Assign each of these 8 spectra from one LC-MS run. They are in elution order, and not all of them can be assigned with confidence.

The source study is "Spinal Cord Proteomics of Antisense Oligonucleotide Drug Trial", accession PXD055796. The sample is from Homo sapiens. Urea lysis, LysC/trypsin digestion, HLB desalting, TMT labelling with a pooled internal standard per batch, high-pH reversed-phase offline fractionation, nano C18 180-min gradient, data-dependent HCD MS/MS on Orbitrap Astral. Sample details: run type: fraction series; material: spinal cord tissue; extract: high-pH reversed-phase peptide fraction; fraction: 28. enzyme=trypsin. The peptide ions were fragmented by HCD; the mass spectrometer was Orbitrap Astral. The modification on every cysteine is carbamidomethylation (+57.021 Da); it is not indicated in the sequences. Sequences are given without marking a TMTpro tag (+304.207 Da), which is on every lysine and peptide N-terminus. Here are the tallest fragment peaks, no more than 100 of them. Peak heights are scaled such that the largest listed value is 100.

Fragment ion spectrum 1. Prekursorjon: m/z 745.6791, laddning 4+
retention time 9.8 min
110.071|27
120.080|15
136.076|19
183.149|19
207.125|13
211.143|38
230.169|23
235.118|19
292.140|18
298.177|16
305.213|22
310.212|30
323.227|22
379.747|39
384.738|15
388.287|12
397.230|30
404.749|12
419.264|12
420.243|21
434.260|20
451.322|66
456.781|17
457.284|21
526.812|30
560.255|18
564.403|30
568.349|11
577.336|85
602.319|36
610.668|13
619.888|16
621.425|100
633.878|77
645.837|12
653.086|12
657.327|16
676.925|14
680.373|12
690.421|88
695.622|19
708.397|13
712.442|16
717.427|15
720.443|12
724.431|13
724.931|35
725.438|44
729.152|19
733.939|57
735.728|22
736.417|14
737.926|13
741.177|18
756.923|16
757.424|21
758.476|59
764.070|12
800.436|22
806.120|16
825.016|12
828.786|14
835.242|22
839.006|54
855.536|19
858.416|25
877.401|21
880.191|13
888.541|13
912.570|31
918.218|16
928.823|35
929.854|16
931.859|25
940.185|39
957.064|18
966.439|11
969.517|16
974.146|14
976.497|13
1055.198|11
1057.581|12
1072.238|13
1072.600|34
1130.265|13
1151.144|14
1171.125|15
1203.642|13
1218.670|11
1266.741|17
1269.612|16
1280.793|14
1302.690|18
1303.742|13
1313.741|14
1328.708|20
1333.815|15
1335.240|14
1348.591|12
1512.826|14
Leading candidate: EKGETLLSPLVMCGPHGLK picked at isotope +1
Certainty: secure
PTMs: only the fixed ones
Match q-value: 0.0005
Precursor neutral mass: 2978.687 Da (M+1 peak)
Fragment ions:
- y3, 621.425
- b7++, 690.421
- b5++, 577.336
- b6++, 633.878
- y1, 451.322
- y4, 758.476
- b8++, 733.939
- b10++, 839.006
- b8-NH3++, 725.438
- y4++, 379.747
- internal-PL, 211.143
- y8++, 602.319
- b8-H2O++, 724.931
- y7, 1072.600
- y6, 912.570
- internal-PLV, 310.212
- y2, 564.403
- b4++, 526.812
- Imm-H, 110.071
- tag ion, 305.213
- y12++, 800.436
- y11++ isotope, 757.424
- y6++ isotope, 457.284
- b1, 434.260
- internal-PL-CO, 183.149
- internal-PH, 235.118
- y5, 855.536
- internal-GPH, 292.140
- y9, 1302.690
- prec-NH3++++, 741.177
- b6, 1266.741
- y6++, 456.781
- y11++, 756.923
- internal-LSP, 298.177
- b16-NH3++, 1171.125
- y11, 1512.826
- y10++, 708.397
- internal-PH-CO, 207.125
- b11++, 888.541
- y8, 1203.642

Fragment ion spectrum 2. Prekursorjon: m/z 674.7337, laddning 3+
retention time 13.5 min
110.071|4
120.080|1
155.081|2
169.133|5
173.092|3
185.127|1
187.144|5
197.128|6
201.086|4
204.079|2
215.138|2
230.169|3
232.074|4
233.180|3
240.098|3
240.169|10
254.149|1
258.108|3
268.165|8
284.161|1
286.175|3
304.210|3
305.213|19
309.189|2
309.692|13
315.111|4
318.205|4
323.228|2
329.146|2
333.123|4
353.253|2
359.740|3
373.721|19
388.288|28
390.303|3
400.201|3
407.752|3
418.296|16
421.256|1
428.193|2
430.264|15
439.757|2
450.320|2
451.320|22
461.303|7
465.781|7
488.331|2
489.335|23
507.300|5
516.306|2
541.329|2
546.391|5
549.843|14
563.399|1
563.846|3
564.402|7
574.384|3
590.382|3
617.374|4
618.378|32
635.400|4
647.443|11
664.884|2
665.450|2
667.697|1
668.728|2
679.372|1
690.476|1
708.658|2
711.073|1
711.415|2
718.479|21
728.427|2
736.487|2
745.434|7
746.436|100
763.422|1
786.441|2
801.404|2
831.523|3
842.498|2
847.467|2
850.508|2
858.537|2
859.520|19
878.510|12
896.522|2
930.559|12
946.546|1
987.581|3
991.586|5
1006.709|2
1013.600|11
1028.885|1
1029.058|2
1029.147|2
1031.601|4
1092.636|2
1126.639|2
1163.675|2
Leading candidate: LAEQIATLCAT[Dehydrated]LK
Certainty: favoured
Precursor neutral mass: 2021.179 Da
Fragment ions:
- b4, 746.436
- b3, 618.378
- b2, 489.335
- y1, 451.320
- y4, 718.479
- b5, 859.520
- tag ion, 305.213
- b1, 418.296
- b6, 930.559
- y5, 878.510
- b7-H2O, 1013.600
- y3, 647.443
- internal-AT[Dehydrated]L, 268.165
- y2, 564.402
- internal-T[Dehydrated]L, 197.128
- y6, 991.586
- y2-H2O, 546.391
- internal-T[Dehydrated]L-CO, 169.133
- internal-TL-CO, 187.144
- internal-CAT[Dehydrated], 315.111
- b7, 1031.601
- internal-AE, 201.086
- internal-CA, 232.074
- internal-IAT, 286.175
- internal-AT, 173.092
- internal-EQ, 258.108
- a5, 831.523
- a1, 390.303
- y4++, 359.740
- internal-EQ-H2O, 240.098
- a3, 590.382
- y8, 1163.675
- y7, 1092.636
- prec-H2O+++, 668.728
- y5++, 439.757
- internal-AEQ, 329.146
- internal-CA-CO, 204.079
- internal-AT[Dehydrated], 155.081
- b5-NH3, 842.498
- internal-LCAT[Dehydrated], 428.193
- b4-H2O, 728.427
- internal-TL, 215.138
- internal-IA, 185.127

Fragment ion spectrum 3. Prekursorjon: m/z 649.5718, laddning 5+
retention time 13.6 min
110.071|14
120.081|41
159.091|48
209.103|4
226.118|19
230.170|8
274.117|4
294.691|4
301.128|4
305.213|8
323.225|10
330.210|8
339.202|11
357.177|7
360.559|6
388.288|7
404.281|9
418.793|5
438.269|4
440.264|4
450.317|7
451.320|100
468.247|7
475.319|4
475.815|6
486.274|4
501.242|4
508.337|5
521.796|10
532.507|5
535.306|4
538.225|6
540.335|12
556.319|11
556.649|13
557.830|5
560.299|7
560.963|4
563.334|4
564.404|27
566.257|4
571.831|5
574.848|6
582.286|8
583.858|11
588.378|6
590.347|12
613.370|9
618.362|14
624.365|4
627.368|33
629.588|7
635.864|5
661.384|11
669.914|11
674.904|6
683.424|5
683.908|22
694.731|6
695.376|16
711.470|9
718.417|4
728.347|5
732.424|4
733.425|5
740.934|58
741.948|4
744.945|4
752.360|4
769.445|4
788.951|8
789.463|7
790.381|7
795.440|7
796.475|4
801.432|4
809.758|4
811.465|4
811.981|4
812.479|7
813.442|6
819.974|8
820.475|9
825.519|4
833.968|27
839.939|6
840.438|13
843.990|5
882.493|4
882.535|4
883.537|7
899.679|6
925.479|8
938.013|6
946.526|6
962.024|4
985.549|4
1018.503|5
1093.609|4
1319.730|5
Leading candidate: KVNESSLNWPQLENIGNFIK picked at isotope +1
Certainty: secure
PTMs: only the fixed ones
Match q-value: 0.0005
Precursor neutral mass: 3242.823 Da (M+1 peak)
Fragment ions:
- y1, 451.320
- b8++, 740.934
- Imm-W, 159.091
- Imm-F, 120.081
- b6++, 627.368
- y2, 564.404
- b9++, 833.968
- b7++, 683.908
- internal-PQ, 226.118
- b6-H2O++, 618.362
- b4++, 540.335
- b5++, 583.858
- internal-PQL, 339.202
- y3, 711.470
- y11++, 788.951
- internal-PQLEN, 582.286
- tag ion, 305.213
- y5 isotope, 883.537
- internal-LEN, 357.177
- internal-PQLE, 468.247
- b5-H2O++, 574.848
- b3++, 475.815
- b11-NH3++, 938.013
- b7-H2O++, 674.904
- b11++, 946.526
- b2++, 418.793
- prec++++, 811.465
- y4, 825.519
- internal-NW, 301.128
- internal-SLNW, 501.242
- y5, 882.535
- b8-NH3++, 732.424
- b10++, 882.493

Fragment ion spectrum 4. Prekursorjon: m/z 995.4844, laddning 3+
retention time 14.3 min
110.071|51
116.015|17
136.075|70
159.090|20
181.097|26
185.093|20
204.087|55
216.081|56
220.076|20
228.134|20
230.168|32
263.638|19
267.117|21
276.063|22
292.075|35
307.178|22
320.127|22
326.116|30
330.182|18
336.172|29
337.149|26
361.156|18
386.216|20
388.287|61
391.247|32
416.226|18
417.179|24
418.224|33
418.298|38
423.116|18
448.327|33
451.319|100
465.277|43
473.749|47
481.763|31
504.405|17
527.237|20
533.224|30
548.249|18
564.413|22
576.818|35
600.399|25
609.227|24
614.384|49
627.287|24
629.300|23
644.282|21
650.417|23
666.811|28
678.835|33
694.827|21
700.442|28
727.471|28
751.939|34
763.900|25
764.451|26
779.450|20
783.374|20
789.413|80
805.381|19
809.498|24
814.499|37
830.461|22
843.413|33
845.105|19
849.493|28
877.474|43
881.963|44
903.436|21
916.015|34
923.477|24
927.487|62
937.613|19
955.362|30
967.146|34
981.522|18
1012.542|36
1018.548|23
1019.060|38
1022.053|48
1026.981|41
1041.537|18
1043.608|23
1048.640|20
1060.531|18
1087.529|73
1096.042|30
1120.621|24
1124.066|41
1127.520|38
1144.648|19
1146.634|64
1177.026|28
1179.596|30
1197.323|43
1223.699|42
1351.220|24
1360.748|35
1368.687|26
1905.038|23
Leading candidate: LLCDAYMCMYQSPTMSLYK picked at isotope +1
Certainty: favoured
Precursor neutral mass: 2983.431 Da (M+1 peak)
Fragment ions:
- y1, 451.319
- Imm-Y, 136.075
- y2, 614.384
- b5, 877.474
- b1, 418.298
- y4, 814.499
- y3, 727.471

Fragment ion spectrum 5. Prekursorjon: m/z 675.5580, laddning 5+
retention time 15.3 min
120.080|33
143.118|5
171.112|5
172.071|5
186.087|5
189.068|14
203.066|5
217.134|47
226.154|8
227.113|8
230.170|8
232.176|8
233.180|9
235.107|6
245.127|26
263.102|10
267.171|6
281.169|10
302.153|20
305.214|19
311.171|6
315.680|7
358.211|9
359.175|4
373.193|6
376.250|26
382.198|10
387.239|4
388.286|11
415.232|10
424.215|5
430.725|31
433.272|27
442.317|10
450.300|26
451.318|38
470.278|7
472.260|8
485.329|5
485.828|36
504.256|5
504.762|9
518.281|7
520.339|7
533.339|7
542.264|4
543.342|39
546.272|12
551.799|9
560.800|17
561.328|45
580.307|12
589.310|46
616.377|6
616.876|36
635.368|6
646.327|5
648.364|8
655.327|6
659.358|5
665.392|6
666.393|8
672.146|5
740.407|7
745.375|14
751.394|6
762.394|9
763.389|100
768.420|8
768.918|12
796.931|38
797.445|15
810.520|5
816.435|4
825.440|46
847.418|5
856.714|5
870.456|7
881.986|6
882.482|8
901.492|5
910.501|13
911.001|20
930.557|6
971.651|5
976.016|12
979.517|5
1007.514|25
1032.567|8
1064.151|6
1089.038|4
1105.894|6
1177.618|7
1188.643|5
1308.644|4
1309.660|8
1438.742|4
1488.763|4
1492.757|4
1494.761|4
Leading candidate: AGQSDPFLGMIMGLGGGMDFDSKK picked at isotope +2
Certainty: secure
PTMs: only the fixed ones
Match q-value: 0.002
Precursor neutral mass: 3372.754 Da (M+2 peak)
Fragment ions:
- b5, 763.389
- internal-PF-CO, 217.134
- y10++, 825.440
- b3, 561.328
- y4++, 543.342
- y9++, 796.931
- y1, 451.318
- y3++, 485.828
- y5++, 616.876
- Imm-F, 120.080
- b2, 433.272
- b1, 376.250
- internal-PF, 245.127
- b7, 1007.514
- y12++ isotope, 911.001
- internal-LGM, 302.153
- tag ion, 305.214
- internal-GM, 189.068
- b5-H2O, 745.375
- y12++, 910.501
- y13++, 976.016
- internal-PFLGM, 546.272
- y8++ isotope, 768.918
- internal-PFLG, 415.232
- internal-DF, 263.102
- y2++, 442.317
- internal-PFL, 358.211
- b4, 648.364
- y14++, 1032.567
- y8++, 768.420
- y11++ isotope, 882.482
- a3, 533.339
- y19+++, 870.456
- b9, 1177.618
- internal-SK, 520.339
- y6-H2O++, 665.392
- y16+++, 751.394
- internal-DSK, 635.368
- y11++, 881.986
- internal-DF-CO, 235.107
- internal-LG-CO, 143.118
- internal-LG, 171.112
- internal-GQ, 186.087
- a7, 979.517
- internal-PFLGMI, 659.358
- internal-GGG, 172.071
- y12-H2O++, 901.492
- internal-SD, 203.066
- y10-H2O++, 816.435
- internal-MGLG, 359.175
- b10, 1308.644

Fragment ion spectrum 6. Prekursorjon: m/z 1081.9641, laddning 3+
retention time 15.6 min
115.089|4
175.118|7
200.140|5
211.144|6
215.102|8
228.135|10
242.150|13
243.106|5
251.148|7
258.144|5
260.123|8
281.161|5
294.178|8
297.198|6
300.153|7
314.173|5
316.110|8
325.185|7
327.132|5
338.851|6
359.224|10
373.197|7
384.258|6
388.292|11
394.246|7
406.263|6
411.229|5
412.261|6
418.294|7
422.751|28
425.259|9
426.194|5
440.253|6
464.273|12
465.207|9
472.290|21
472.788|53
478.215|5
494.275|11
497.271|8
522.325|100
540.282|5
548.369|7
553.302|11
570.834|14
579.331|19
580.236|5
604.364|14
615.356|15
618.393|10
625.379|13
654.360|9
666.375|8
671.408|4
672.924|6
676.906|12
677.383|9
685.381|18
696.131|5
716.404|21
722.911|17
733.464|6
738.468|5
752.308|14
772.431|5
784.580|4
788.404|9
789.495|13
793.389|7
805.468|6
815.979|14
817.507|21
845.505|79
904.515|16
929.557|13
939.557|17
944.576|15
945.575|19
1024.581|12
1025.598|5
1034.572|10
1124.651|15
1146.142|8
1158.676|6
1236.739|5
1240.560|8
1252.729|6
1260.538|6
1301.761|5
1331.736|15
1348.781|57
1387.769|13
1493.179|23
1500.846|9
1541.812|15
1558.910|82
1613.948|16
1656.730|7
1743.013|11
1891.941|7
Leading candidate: LGEIQVVDAASLLAPLPQVQAVTISHIR picked at isotope +1
Certainty: secure
PTMs: only the fixed ones
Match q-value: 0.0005
Precursor neutral mass: 3242.870 Da (M+1 peak)
Fragment ions:
- y14, 1558.910
- b5, 845.505
- y12, 1348.781
- a5, 817.507
- b6 isotope, 945.575
- y13-NH3++, 722.911
- b13, 1613.948
- y12-NH3, 1331.736
- b6, 944.576
- b3, 604.364
- y5, 625.379
- b11, 1387.769
- y9, 1024.581
- y16, 1743.013
- y4-H2O, 494.275
- y3, 425.259
- b12, 1500.846
- y12-NH3++, 666.375
- internal-PQV, 325.185
- internal-GEI, 300.153
- b1, 418.294
- y1, 175.118
- b8, 1158.676
- y8-NH3++, 440.253
- internal-VVD, 314.173

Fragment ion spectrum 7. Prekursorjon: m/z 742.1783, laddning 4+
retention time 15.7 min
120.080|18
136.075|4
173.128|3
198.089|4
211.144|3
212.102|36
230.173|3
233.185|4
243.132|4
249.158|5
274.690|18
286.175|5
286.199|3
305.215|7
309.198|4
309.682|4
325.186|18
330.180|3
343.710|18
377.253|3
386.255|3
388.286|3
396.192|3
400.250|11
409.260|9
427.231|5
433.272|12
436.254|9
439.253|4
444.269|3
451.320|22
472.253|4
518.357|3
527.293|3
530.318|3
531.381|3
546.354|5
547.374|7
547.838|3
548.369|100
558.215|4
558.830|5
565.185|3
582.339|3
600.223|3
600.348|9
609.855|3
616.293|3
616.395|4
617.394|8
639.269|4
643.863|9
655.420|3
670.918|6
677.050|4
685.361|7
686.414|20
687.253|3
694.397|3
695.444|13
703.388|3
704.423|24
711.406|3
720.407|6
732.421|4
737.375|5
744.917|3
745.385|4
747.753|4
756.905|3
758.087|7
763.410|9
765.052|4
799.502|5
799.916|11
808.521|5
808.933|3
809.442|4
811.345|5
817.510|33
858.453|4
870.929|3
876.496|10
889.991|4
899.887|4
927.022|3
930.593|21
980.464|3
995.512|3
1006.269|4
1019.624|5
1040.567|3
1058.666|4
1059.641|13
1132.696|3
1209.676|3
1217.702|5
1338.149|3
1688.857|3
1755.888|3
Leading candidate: QLASLLEGTSDQSVVIPNLFPK picked at isotope +1
Certainty: secure
PTMs: only the fixed ones
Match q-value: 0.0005
Precursor neutral mass: 2964.684 Da (M+1 peak)
Fragment ions:
- y2, 548.369
- internal-PN, 212.102
- b5, 817.510
- b4, 704.423
- y1, 451.320
- b6, 930.593
- b4-H2O, 686.414
- internal-IPN, 325.186
- Imm-F, 120.080
- y2++, 274.690
- b7, 1059.641
- y3, 695.444
- b1, 433.272
- b3, 617.394
- tag ion, 305.215
- b2, 546.354
- b5-H2O, 799.502
- b9, 1217.702
- internal-SVV, 286.175
- y4, 808.521
- y6, 1019.624
- internal-LE, 243.132
- internal-PNLF, 472.253
- y8++, 616.395
- internal-IP, 211.144
- a2, 518.357
- y7, 1132.696

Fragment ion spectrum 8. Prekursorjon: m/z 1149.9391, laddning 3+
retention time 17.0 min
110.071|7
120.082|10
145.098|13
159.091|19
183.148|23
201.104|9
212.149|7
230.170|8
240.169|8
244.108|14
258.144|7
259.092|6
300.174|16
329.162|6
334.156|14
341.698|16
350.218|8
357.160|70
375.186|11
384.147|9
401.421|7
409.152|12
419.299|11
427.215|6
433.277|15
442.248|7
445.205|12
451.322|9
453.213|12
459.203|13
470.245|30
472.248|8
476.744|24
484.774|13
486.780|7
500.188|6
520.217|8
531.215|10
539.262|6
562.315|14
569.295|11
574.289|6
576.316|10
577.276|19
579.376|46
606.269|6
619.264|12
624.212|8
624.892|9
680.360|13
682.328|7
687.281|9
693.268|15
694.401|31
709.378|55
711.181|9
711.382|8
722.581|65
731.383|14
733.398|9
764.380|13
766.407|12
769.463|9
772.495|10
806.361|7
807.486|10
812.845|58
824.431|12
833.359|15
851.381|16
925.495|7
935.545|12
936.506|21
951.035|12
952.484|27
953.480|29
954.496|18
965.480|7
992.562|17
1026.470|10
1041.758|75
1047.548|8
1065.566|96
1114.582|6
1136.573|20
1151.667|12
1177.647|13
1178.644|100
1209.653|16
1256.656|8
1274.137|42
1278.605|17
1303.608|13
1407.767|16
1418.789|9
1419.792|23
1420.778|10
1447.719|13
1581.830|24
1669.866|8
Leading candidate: QEFGWLIPMQLMSYPLSEGQLDQK picked at isotope +1
Certainty: secure
PTMs: only the fixed ones
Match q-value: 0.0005
Precursor neutral mass: 3446.795 Da (M+1 peak)
Fragment ions:
- b7, 1178.644
- b6, 1065.566
- internal-PMQ, 357.160
- b3, 709.378
- y2, 579.376
- y3, 694.401
- internal-IPMQ, 470.245
- b5 isotope, 953.480
- b5, 952.484
- y11, 1581.830
- y10 isotope, 1419.792
- Imm-W, 159.091
- y6, 992.562
- b1, 433.277
- b2, 562.315
- b4, 766.407
- y5, 935.545
- y4, 807.486
- Imm-F, 120.082
- y10, 1418.789
- y1, 451.322
- b6-H2O, 1047.548
- internal-EFGW, 520.217
- internal-PLSE, 427.215